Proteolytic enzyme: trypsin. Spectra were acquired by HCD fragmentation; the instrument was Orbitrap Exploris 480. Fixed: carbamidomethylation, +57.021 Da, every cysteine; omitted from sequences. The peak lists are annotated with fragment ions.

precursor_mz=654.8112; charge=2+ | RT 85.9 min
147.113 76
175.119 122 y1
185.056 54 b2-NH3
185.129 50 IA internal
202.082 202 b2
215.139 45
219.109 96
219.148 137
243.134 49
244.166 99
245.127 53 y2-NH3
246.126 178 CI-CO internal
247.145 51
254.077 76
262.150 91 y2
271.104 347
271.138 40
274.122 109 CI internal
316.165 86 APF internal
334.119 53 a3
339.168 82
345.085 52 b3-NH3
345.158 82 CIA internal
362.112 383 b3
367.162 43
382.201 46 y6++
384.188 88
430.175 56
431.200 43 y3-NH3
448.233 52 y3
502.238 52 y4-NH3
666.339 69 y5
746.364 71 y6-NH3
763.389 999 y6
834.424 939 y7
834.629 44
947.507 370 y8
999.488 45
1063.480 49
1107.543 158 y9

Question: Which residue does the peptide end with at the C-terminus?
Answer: R, arginine.

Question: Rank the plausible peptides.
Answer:
1. SNCIAPFAWSR | high

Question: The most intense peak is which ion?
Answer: The ion observed at m/z 763.389 is y6. It represents the last 6 residues (PFAWSR), charge 1+.

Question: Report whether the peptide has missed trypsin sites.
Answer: No site was missed.